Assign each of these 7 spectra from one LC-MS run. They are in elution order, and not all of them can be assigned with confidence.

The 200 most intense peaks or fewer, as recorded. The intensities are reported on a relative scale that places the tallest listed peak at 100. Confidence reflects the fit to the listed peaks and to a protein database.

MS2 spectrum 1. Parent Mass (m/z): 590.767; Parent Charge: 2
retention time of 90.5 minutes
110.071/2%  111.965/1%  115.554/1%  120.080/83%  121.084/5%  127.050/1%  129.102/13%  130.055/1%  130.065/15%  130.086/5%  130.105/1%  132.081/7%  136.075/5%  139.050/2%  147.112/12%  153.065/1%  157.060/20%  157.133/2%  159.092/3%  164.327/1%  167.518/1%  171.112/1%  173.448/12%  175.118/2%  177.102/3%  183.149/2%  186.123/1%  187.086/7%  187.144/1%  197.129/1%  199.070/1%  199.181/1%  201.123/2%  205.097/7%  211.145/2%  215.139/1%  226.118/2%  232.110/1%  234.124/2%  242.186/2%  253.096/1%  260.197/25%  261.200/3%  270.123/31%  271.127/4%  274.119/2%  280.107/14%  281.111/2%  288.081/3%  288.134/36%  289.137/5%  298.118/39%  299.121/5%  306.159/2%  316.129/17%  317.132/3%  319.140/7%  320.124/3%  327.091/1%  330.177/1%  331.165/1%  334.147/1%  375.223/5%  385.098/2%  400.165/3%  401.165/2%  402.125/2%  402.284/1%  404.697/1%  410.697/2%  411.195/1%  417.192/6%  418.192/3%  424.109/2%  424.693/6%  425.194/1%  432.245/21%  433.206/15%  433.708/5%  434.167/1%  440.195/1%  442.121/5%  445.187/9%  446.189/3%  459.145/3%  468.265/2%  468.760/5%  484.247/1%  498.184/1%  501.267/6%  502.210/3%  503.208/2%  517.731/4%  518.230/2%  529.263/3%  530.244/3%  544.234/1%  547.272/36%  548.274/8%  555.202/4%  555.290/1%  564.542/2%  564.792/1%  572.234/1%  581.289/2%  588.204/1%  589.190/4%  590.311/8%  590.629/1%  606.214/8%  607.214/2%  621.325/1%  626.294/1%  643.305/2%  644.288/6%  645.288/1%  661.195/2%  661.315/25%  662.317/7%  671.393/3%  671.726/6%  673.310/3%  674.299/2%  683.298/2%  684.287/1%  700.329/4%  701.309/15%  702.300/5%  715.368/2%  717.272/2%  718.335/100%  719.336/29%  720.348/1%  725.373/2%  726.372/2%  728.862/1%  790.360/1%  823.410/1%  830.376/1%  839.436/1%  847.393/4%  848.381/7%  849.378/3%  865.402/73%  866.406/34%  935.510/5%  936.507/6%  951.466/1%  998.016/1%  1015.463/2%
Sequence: EWFGNN[+0.9840]GDLK
Assignment confidence: very strong
Next best: none in contention
Modified residues: deamidation on N6
Explained intensity: 70%
Marked peaks: 120.080 = imm(F), 121.084 = imm(F) iso1, 129.102 = y1-H2O, 130.086 = y1-NH3, 147.112 = y1, 159.092 = imm(W), 177.102 = internal FG-CO, 205.097 = internal FG, 242.186 = y2-H2O, 260.197 = y2, 261.200 = y2 iso1, 288.081 = internal N[+0.9840]GD, 288.134 = a2, 289.137 = a2 iso1, 298.118 = b2-H2O, 299.121 = b2-H2O iso1, 316.129 = b2, 317.132 = b2 iso1, 319.140 = internal FGN, 331.165 = y6++, 375.223 = y3, 401.165 = internal N[+0.9840]GDL, 402.125 = internal NN[+0.9840]GD, 424.693 = y8-NH3++, 425.194 = y8-NH3++ iso1, 432.245 = y4, 433.206 = y8++, 433.708 = y8++ iso1, 434.167 = internal FGNN[+0.9840], 445.187 = b3-H2O, 446.189 = b3-H2O iso1, 502.210 = b4-H2O, 503.208 = b4-H2O iso1, 517.731 = y9-NH3++, 518.230 = y9-NH3++ iso1, 529.263 = y5-H2O, 530.244 = y5-NH3, 547.272 = y5, 548.274 = y5 iso1, 643.305 = y6-H2O, 644.288 = y6-NH3, 645.288 = y6-NH3 iso1, 661.315 = y6, 662.317 = y6 iso1, 700.329 = y7-H2O, 701.309 = y7-NH3, 718.335 = y7, 719.336 = y7 iso1, 847.393 = y8-H2O, 848.381 = y8-NH3, 849.378 = y8-NH3 iso1, 865.402 = y8, 866.406 = y8 iso1

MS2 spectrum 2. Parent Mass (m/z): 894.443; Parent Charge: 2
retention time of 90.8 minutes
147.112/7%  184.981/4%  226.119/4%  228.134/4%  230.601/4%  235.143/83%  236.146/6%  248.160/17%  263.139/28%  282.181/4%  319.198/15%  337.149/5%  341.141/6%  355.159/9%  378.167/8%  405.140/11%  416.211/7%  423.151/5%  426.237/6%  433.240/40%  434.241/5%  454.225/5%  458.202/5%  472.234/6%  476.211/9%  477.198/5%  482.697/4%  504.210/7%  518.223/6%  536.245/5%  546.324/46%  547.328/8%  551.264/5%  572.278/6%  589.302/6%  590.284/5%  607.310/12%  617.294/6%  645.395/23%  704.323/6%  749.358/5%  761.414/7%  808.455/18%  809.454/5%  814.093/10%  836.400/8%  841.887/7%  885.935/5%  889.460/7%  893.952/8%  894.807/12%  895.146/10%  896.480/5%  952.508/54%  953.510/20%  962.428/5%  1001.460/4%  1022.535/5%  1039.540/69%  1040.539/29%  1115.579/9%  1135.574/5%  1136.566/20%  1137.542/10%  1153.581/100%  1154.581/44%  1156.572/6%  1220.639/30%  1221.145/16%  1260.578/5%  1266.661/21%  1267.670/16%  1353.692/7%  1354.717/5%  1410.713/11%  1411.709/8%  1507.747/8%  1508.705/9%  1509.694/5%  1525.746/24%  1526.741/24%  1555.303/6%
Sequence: VYS[+27.9949]GSLNSGSYVLNATK
Assignment confidence: strong
Next best: none in contention
Modified residues: formylation on S3
Explained intensity: 73%
Marked peaks: 147.112 = y1, 228.134 = internal LN, 235.143 = a2, 236.146 = a2 iso1, 248.160 = y2, 263.139 = b2, 319.198 = y3, 378.167 = b3, 416.211 = y4-NH3, 423.151 = internal YS[+27.9949]GS, 433.240 = y4, 434.241 = y4 iso1, 504.210 = b5-H2O, 546.324 = y5, 547.328 = y5 iso1, 617.294 = b6-H2O, 645.395 = y6, 808.455 = y7, 809.454 = y7 iso1, 836.400 = y16-NH3++, 885.935 = parent-NH3++, 952.508 = y9, 953.510 = y9 iso1, 962.428 = b10-H2O, 1039.540 = y10, 1040.539 = y10 iso1, 1135.574 = y11-H2O, 1136.566 = y11-NH3, 1153.581 = y11, 1154.581 = y11 iso1, 1266.661 = y12, 1267.670 = y12 iso1, 1353.692 = y13, 1410.713 = y14, 1411.709 = y14 iso1, 1507.747 = y15-H2O, 1508.705 = y15-NH3, 1525.746 = y15, 1526.741 = y15 iso1

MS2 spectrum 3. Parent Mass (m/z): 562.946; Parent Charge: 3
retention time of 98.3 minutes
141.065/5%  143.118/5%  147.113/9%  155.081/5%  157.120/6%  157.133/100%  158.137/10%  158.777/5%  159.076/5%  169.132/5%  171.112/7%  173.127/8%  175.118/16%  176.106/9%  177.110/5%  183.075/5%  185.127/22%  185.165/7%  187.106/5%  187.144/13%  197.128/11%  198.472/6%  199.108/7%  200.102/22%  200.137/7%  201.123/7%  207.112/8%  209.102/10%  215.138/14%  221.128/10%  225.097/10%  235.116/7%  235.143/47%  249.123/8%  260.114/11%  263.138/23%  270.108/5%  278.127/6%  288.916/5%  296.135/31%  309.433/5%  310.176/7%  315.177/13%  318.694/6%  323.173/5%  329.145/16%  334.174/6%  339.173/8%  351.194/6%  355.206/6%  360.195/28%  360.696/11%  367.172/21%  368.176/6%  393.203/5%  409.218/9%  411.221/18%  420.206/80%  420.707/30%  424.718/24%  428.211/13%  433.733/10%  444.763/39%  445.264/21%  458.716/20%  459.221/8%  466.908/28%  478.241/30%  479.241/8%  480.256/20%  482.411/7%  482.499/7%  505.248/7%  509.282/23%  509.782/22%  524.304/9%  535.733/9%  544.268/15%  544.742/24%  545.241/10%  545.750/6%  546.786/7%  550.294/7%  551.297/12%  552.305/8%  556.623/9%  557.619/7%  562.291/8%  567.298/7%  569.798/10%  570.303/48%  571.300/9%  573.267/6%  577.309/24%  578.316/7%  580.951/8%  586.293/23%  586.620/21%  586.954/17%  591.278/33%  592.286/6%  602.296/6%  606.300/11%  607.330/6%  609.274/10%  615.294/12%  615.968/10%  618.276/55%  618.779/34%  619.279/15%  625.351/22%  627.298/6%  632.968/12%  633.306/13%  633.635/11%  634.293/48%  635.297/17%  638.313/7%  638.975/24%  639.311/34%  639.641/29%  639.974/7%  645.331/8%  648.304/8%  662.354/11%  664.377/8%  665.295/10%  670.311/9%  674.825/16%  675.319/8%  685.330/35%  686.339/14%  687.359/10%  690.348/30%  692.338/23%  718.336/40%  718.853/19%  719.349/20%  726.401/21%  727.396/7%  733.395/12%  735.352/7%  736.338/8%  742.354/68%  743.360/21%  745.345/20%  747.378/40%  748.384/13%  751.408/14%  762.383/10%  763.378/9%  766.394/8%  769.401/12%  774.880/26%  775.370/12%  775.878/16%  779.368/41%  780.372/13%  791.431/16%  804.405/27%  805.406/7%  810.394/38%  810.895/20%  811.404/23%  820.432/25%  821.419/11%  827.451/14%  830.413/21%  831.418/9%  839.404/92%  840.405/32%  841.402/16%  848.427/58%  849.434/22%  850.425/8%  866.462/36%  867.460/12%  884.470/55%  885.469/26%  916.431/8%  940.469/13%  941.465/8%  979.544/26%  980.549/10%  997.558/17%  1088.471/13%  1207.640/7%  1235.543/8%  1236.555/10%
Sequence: SFRNEITPGN[+0.9840]FTFR
Assignment confidence: very strong
Next best: none in contention
Modified residues: deamidation on N10
Explained intensity: 24%
Marked peaks: 175.118 = y1, 207.112 = a2, 270.108 = internal PGN[+0.9840], 420.206 = y7++, 420.707 = y7++ iso1, 424.718 = b7++, 505.248 = b4, 570.303 = y4, 606.300 = a5, 634.293 = b5, 635.297 = b5 iso1, 665.295 = internal PGN[+0.9840]FTF, 685.330 = y5, 686.339 = y5 iso1, 742.354 = y6, 743.360 = y6 iso1, 747.378 = b6, 748.384 = b6 iso1, 820.432 = a7, 830.413 = b7-H2O, 831.418 = b7-H2O iso1, 839.404 = y7, 840.405 = y7 iso1, 841.402 = y7 iso2, 848.427 = b7, 849.434 = b7 iso1

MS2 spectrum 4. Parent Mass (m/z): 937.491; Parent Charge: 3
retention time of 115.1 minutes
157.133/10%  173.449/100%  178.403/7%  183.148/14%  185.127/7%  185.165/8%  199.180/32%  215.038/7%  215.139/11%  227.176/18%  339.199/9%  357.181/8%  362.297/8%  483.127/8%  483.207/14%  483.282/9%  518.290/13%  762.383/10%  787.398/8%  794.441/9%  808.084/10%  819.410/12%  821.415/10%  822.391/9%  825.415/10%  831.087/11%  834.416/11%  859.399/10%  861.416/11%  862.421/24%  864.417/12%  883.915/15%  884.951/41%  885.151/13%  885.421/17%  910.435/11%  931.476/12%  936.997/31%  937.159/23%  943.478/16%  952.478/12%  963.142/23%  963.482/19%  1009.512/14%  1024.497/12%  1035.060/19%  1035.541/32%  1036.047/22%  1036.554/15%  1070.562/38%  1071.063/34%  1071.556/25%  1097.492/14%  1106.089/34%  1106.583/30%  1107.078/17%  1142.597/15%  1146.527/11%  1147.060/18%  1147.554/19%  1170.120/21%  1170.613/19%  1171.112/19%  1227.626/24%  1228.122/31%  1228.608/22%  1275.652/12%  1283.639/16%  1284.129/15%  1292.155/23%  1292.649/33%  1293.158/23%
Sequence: ILEDGAAAGSGLFEKDIITKFDGQSVK isolated at M+1
Assignment confidence: strong
Next best: none in contention
Modified residues: none
Explained intensity: 42%
Marked peaks: 199.180 = a2, 227.176 = b2, 518.290 = y5, 762.383 = y7-H2O, 885.421 = b10, 931.476 = parent-NH3+++, 937.159 = parent+++, 1009.512 = y9, 1035.060 = y19++, 1070.562 = y20++, 1071.063 = y20++ iso1, 1071.556 = y20++ iso2, 1106.089 = y21++, 1106.583 = y21++ iso1, 1107.078 = y21++ iso2, 1170.120 = y23++, 1170.613 = y23++ iso1, 1171.112 = y23++ iso2, 1227.626 = y24++, 1228.122 = y24++ iso1, 1283.639 = y25-NH3++, 1292.155 = y25++, 1292.649 = y25++ iso1, 1293.158 = y25++ iso2

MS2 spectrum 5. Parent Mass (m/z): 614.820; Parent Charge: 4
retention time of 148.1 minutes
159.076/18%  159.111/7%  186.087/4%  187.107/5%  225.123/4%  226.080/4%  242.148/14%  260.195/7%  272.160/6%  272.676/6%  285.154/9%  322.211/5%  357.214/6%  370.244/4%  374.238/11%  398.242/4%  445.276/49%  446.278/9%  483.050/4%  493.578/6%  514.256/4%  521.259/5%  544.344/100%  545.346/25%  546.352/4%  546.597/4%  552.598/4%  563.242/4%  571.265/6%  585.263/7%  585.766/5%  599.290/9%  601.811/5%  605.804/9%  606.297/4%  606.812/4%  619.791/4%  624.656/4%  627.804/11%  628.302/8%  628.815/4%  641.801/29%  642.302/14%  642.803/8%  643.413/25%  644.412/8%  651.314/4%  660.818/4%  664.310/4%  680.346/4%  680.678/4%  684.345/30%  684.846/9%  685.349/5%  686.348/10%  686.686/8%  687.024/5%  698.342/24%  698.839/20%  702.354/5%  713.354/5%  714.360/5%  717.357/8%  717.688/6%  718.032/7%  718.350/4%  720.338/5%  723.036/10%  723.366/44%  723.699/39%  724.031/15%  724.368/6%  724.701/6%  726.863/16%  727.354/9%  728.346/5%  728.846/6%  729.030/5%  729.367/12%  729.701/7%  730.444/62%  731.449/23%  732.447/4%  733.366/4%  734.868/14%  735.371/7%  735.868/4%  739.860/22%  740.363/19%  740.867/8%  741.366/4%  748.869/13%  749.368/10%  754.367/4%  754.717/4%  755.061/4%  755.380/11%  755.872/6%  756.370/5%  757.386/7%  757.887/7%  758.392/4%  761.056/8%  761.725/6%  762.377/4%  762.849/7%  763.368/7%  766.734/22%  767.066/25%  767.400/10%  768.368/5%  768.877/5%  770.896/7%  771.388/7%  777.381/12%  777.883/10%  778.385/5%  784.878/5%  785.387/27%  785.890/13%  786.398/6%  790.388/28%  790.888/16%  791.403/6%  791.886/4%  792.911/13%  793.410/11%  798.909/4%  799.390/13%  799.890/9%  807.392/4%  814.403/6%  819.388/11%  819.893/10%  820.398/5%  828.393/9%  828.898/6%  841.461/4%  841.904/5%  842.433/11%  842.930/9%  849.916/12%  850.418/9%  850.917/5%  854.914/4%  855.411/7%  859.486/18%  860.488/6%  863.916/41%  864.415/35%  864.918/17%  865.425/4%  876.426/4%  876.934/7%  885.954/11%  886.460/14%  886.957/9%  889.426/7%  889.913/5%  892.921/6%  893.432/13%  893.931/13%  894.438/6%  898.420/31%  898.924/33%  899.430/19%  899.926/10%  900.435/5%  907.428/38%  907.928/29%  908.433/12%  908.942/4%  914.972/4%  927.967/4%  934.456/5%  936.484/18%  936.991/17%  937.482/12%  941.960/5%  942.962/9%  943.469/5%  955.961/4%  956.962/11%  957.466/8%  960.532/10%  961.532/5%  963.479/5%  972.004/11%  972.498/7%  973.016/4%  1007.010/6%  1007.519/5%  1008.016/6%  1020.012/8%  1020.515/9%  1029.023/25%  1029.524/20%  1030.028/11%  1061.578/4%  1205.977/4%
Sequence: not identified

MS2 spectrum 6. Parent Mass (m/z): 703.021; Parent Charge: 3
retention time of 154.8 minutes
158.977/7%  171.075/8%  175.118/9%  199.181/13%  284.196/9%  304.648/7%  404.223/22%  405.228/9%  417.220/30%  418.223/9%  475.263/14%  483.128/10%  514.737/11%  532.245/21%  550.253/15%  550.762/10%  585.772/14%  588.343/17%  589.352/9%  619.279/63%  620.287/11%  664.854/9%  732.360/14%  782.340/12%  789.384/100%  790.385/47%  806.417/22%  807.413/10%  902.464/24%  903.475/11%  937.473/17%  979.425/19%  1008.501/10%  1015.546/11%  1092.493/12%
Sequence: MYDDNGLGLILLGLSN[+0.9840]GGQR
Assignment confidence: strong
Next best: none in contention
Modified residues: deamidation on N16
Explained intensity: 61%
Marked peaks: 175.118 = y1, 284.196 = internal LGL, 417.220 = y4, 418.223 = y4 iso1, 532.245 = y5, 619.279 = y6, 620.287 = y6 iso1, 732.360 = y7, 789.384 = y8, 790.385 = y8 iso1, 902.464 = y9, 903.475 = y9 iso1, 979.425 = b9, 1015.546 = y10, 1092.493 = b10

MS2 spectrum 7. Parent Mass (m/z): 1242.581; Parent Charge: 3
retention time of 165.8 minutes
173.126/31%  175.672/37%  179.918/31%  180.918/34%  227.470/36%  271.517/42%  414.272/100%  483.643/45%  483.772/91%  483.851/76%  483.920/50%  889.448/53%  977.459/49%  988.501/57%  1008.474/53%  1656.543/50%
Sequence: YGDMIVTSTYPDNFSTETETVISNAVAMASDPAVK isolated at M+1
Assignment confidence: weak
Next best: none in contention
Marked peaks: 414.272 = y4, 889.448 = y9, 988.501 = y10

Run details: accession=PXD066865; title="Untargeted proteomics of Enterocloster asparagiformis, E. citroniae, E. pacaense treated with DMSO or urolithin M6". Sample conditions: material: cell lysate; treatment: vehicle (DMSO); time: 4 h. The protease here was trypsin. The spectra were recorded on Orbitrap Fusion.